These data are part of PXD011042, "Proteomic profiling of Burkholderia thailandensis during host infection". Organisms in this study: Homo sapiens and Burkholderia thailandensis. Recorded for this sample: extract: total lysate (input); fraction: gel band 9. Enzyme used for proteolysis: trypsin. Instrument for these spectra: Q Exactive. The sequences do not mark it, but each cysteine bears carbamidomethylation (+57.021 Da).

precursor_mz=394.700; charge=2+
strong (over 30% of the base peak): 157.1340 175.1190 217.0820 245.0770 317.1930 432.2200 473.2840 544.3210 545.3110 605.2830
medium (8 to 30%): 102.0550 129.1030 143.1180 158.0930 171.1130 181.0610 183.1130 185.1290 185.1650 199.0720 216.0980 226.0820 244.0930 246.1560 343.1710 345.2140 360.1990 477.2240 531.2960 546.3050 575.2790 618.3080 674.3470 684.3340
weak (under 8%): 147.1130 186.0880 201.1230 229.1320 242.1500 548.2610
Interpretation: NEIDAAR - 0.99
Formula: C31H53N11O13
Monoisotopic mass: 787.3824 Da
Cleavages seen: 6 of 6
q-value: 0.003
From protein: Acetohydroxy acid isomeroreductase, catalytic domain protein (C7S16_0039, A0AAW9CVR1)
Location: 58-64
Residues whose order the peaks leave open: none
Peak annotations: 102.0550 imm E | 158.0930 y1-NH3 | 175.1190 y1 | 216.0980 a2 | 226.0820 b2-H2O | 229.1320 y2-NH3 | 244.0930 b2 | 246.1560 y2 | 317.1930 y3 | 432.2200 y4 | 674.3470 y6